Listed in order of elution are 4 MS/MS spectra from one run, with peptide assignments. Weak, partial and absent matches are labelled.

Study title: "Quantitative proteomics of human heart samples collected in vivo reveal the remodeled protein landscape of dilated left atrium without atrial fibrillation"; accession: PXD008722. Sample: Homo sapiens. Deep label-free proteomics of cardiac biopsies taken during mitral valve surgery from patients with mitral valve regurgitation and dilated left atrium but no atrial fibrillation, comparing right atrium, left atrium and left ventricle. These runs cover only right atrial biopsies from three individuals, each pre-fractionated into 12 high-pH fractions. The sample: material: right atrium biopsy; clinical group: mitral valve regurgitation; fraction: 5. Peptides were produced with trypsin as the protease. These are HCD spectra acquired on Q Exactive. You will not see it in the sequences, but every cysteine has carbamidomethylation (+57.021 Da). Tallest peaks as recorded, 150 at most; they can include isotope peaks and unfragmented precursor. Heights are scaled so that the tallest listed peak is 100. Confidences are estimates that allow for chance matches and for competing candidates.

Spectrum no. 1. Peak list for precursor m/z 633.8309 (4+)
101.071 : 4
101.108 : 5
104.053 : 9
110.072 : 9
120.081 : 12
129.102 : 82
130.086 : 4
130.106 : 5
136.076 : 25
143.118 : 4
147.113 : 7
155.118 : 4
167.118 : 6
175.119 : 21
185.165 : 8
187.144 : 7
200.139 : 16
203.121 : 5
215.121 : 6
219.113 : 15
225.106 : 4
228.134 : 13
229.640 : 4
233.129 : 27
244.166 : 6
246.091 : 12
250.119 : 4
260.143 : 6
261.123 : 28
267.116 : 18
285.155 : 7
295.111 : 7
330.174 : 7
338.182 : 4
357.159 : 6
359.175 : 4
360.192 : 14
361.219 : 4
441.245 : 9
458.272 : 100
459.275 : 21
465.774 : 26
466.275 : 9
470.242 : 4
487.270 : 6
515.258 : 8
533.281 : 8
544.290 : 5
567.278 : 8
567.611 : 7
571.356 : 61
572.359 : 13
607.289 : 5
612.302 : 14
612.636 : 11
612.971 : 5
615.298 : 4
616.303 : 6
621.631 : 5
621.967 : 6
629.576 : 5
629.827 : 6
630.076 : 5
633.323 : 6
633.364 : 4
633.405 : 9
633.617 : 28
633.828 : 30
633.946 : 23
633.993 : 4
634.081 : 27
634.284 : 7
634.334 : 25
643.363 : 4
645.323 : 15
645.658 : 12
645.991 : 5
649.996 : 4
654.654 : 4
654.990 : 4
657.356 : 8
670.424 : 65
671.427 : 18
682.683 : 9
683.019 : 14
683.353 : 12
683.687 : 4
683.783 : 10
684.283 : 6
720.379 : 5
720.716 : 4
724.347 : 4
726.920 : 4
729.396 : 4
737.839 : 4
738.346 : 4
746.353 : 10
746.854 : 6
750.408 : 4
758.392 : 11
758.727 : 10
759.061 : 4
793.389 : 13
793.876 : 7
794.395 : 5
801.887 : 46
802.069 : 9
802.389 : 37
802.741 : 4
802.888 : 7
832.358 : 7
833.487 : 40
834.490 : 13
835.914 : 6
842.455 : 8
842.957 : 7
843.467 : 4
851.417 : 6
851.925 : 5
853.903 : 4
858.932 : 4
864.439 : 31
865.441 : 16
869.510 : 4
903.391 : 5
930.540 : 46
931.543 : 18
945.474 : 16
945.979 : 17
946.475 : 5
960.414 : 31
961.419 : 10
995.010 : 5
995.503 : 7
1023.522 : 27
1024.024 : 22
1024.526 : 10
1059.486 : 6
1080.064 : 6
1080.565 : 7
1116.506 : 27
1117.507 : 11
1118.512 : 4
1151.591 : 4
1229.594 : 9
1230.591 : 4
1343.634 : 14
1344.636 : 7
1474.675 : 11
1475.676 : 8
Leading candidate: KMNLGVGAYRDDN[Ammonia-loss]GKPYVLPSVR
Estimated confidence: 60%
Alternative assignments: something else, 40%
Fragment annotation:
ion	m/z
y4	458.272
y6	670.424
y5	571.356
b15++	801.887
y8	930.540
y7	833.487
b15++ M+1	802.389
parent++++	633.828
int(PY)	261.123
int(PY-CO)	233.129
parent++++ M+1	634.081
y19++	1023.522
y8++	465.774
parent++++ M+2	634.334
imm. Y	136.076
y19++ M+1	1024.024
a4	459.275
y1	175.119
y6 M+1	671.427
y8 M+1	931.543
y17++ M+1	945.979
int(NL-CO)	200.139
y17++	945.474
y19+++ M+1	683.019
int(PYV)	360.192
y7 M+1	834.490
y5 M+1	572.359
int(NL)	228.134
y19+++ M+2	683.353
int(MN)	246.091
b14	1474.675
y21+++	758.392
y21+++ M+1	758.727
y19++ M+2	1024.526
imm. M	104.053
y19+++	682.683
y8++ M+1	466.275
y22+++	802.069
y4-NH3	441.245
int(PYVLPS)	657.356
b16+++	567.278
b14 M+1	1475.676
b15++ M+2	802.888
int(NLG)	285.155
y20++ M+1	1080.565
b16+++ M+1	567.611
parent-NH3++++ M+1	629.827
b3-NH3	357.159
b17+++ M+1	621.967
b4	487.270
b2	260.143
y20++	1080.064
b5	544.290
b17+++	621.631
parent-NH3++++ M+2	630.076
parent-NH3++++	629.576
y17++ M+2	946.475
y18++	995.010
y20+++	720.379
a1	101.108
y4++	229.640
b18+++ M+1	654.990
y20+++ M+1	720.716
y19+++ M+3	683.687
y3	361.219
y21+++ M+2	759.061
b4-NH3	470.242
b14++	737.839
b14++ M+1	738.346
b6	643.363
b18+++	654.654
int(MNL)	359.175

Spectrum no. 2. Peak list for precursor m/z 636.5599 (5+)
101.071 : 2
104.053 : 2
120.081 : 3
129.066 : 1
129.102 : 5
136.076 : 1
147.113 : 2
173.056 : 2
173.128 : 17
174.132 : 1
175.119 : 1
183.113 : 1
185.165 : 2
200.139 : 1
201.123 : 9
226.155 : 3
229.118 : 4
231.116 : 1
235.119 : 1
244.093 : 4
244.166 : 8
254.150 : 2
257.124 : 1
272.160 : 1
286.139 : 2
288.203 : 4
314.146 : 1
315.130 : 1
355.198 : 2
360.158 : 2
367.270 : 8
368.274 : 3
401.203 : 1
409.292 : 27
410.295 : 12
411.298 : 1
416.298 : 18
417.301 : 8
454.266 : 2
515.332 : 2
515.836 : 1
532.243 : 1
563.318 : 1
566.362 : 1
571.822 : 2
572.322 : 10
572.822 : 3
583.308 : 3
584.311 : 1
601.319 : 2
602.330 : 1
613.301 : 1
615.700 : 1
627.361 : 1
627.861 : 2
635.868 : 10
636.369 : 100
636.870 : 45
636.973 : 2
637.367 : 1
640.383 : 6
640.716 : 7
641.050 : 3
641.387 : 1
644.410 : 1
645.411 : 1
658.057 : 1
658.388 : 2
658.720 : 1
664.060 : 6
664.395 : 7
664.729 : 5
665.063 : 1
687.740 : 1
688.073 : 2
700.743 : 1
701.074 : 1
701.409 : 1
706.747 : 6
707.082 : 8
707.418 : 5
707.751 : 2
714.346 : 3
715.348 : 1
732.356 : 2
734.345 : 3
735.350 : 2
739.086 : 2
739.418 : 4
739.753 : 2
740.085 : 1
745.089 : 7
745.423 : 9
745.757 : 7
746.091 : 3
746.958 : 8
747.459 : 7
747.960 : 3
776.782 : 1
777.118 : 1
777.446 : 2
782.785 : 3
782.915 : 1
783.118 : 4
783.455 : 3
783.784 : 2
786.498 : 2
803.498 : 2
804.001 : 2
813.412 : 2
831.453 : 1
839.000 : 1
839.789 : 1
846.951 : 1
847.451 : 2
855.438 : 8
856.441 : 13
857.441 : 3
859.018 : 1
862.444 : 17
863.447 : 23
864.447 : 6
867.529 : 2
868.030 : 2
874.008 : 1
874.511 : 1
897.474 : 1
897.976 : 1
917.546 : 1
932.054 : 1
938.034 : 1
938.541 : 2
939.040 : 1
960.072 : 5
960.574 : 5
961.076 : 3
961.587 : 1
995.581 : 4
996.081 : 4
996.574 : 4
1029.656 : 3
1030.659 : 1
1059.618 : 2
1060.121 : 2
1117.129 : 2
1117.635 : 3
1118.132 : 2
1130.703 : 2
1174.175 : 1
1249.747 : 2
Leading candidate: SIATVEMVIDGAAGQQLPHKTPPRIPPKPK selected as M+2
Estimated confidence: 99%
Fragment annotation:
ion	m/z
a2	173.128
y21+++ M+1	745.423
b2	201.123
y13++	746.958
y2	244.166
y20+++ M+1	707.082
y18+++ M+1	664.395
y21+++	745.089
y21+++ M+2	745.757
y17+++ M+1	640.716
y13++ M+1	747.459
y18+++	664.060
y20+++	706.747
y17+++	640.383
y17++	960.072
y20+++ M+2	707.418
y18+++ M+2	664.729
y17++ M+1	960.574
y1-H2O	129.102
y18++ M+1	996.081
y22+++ M+1	783.118
y18++	995.581
int(DGA)	244.093
y13++ M+2	747.960
y17+++ M+2	641.050
b6-H2O	583.308
y21++ M+1	1117.635
b7-H2O	714.346
y9	1029.656
y2-H2O	226.155
y17++ M+2	961.076
y21+++ M+3	746.091
y22+++	782.785
y22+++ M+2	783.455
y21++	1117.129
b6	601.319
imm. Q	101.071
y21++ M+2	1118.132
y14++	803.498
y20++ M+1	1060.121
y20++	1059.618
b5-H2O	454.266
y1	147.113
b8-H2O	813.412
b7	732.356
y19+++ M+1	688.073
y15++ M+1	868.030
b3-H2O	254.150
y9++	515.332
y22+++ M+3	783.784
y14++ M+1	804.001
y20+++ M+3	707.751
imm. M	104.053
y10	1130.703
int(VEM)	360.158
int(IDG)	286.139
y15++	867.529
b4-H2O	355.198
b3	272.160
b7-H2O M+1	715.348
y5	566.362
y19+++	687.740
y18+++ M+3	665.063
a2 M+1	174.132
y9 M+1	1030.659
b6-H2O M+1	584.311
int(DGAA)	315.130
y15-NH3++	859.018
int(GQQ)	314.146
int(ATVE)	401.203
int(AGQ)	257.124
y17+++ M+3	641.387
b2-H2O	183.113
y9++ M+1	515.836

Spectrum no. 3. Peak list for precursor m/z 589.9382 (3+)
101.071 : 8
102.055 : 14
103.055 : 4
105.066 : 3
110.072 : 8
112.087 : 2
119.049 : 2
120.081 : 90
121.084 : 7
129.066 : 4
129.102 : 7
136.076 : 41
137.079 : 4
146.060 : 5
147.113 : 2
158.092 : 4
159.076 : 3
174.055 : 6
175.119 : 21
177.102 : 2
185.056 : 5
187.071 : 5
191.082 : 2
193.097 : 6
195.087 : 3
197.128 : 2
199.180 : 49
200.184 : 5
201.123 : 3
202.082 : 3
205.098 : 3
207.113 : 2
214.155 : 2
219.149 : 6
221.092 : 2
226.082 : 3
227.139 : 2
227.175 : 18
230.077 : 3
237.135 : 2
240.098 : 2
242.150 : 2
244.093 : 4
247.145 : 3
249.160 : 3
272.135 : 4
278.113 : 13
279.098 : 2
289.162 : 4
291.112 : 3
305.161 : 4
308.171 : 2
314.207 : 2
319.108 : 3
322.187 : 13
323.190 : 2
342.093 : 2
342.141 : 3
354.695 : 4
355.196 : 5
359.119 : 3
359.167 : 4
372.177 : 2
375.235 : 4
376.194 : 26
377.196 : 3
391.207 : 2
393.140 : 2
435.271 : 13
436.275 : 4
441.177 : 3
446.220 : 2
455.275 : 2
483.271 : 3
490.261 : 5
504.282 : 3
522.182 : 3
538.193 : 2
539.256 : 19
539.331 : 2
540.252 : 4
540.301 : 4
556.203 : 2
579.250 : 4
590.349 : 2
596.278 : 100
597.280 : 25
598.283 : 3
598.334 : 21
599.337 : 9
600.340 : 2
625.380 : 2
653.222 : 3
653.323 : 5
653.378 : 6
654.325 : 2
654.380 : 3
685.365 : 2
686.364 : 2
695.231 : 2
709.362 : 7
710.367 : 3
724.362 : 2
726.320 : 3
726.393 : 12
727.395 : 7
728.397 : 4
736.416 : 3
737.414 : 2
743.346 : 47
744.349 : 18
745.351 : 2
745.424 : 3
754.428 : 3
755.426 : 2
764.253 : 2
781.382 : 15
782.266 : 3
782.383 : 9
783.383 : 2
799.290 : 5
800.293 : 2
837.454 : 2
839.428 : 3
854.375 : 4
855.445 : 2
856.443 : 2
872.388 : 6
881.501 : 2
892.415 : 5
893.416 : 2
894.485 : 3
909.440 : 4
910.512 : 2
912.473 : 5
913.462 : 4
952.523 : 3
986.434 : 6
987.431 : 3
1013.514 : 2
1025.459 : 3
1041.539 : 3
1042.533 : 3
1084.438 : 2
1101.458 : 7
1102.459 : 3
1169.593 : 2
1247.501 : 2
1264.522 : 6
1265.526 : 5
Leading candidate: LISW[Trp->Kynurenin]YDNEFGYSNR
Estimated confidence: 90%
Fragment annotation:
ion	m/z
y5	596.278
imm. F	120.081
a2	199.180
y6	743.346
imm. Y	136.076
y3	376.194
y5 M+1	597.280
y1	175.119
y4	539.256
b2	227.175
y6 M+1	744.349
imm. E	102.055
int(SW[Trp->Kynurenin])	278.113
imm. F M+1	121.084
y9	1101.458
y10	1264.522
int(GY-CO)	193.097
y7	872.388
y8	986.434
a2 M+1	200.184
y10 M+1	1265.526
y5-NH3	579.250
y3-NH3	359.167
y1-NH3	158.092
int(NE)	244.093
y7-H2O	854.375
y2	289.162
imm. Y M+1	137.079
y2-NH3	272.135
y9 M+1	1102.459
int(SW[Trp->Kynurenin]Y)	441.177
int(FG)	205.098
int(YDNE)	522.182
int(NE-H2O)	226.082
b8	1025.459
b4	504.282
int(DNE)	359.119
y3 M+1	377.196
y6-NH3	726.320
int(DN)	230.077
int(IS)	201.123
y5 M+2	598.283
y8 M+1	987.431
int(SN)	202.082
b3	314.207
int(GY)	221.092
int(YD)	279.098
y6 M+2	745.351
imm. R-NH3	112.087
int(FG-CO)	177.102
y10-NH3	1247.501
y6++	372.177
int(YDN)	393.140
y9-NH3	1084.438
int(SW[Trp->Kynurenin]YD)	556.203

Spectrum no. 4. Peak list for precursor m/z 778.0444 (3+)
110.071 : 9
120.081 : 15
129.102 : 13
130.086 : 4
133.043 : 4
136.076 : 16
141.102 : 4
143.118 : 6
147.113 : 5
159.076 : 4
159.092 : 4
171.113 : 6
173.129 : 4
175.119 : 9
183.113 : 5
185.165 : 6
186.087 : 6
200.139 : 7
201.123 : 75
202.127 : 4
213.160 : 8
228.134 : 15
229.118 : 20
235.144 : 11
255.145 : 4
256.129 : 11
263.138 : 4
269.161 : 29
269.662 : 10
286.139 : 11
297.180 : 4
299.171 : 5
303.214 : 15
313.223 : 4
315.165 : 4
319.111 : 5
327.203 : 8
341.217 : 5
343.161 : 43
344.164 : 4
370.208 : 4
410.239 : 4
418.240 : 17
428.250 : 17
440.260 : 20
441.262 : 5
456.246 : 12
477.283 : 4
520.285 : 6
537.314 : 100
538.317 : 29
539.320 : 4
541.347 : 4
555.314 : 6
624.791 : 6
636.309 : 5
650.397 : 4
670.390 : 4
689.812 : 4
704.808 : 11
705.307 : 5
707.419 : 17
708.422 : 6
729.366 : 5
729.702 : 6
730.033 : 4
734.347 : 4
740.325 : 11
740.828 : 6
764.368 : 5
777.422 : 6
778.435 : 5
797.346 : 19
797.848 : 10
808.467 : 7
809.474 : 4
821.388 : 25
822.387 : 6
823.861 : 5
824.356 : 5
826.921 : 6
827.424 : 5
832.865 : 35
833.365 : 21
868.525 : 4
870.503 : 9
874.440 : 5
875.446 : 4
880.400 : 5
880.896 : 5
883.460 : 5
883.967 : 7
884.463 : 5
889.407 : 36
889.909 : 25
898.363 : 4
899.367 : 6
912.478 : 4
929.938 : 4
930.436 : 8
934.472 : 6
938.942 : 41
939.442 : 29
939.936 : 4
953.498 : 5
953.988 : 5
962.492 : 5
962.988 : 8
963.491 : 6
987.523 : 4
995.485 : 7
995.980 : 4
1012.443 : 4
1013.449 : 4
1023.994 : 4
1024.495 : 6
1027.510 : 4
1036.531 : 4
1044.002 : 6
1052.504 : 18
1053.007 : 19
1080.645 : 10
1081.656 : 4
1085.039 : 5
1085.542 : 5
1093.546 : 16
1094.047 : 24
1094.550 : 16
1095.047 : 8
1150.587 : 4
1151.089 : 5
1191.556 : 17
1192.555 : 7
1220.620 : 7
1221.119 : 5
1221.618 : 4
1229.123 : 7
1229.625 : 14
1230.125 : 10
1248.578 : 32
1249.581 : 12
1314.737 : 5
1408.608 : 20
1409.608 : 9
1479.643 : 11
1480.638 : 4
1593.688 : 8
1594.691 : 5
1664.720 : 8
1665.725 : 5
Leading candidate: DLGGIVLANACGPCIGQW[Dioxidation]DRK
Estimated confidence: 90%
Fragment annotation:
ion	m/z
a2	201.123
b4	343.161
y16++	938.942
y15++	889.407
y14++	832.865
y10	1248.578
y16++ M+1	939.442
y6	821.388
y15++ M+1	889.909
y14++ M+1	833.365
y11	1408.608
b2	229.118
y19++ M+1	1053.007
y13++	797.346
y19++	1052.504
y9	1191.556
y3	418.240
a5	428.250
y2	303.214
int(LGG)	228.134
y1-H2O	129.102
b5	456.246
y10 M+1	1249.581
y11++	704.808
y12	1479.643
b3	286.139
y12++	740.325
y13++ M+1	797.848
y11 M+1	1409.608
y13	1593.688
int(IV)	213.160
int(GGIV)	327.203
y14	1664.720
y16-NH3++	930.436
y9 M+1	1192.555
y17++	995.485
int(IV-CO)	185.165
int(LG-CO)	143.118
y6 M+1	822.387
y12++ M+1	740.828
y10++	624.791
b6	555.314
int(LG)	171.113
int(AN)	186.087
y7	934.472
y18++ M+1	1024.495
int(LAN)	299.171
y15-H2O++	880.400
y15-H2O++ M+1	880.896
y13 M+1	1594.691
y11++ M+1	705.307
y14-H2O++	823.861
y4	636.309
y14 M+1	1665.725
int(LGGI)	341.217
y14-H2O++ M+1	824.356
y1	147.113
y5	764.368
y17++ M+1	995.980
y16-H2O++	929.938
y18++	1023.994
y1-NH3	130.086
imm. W	159.092
a4	315.165
a2 M+1	202.127
int(LANA)	370.208
y16++ M+2	939.936
y12 M+1	1480.638
b4 M+1	344.164
imm. C(cam)	133.043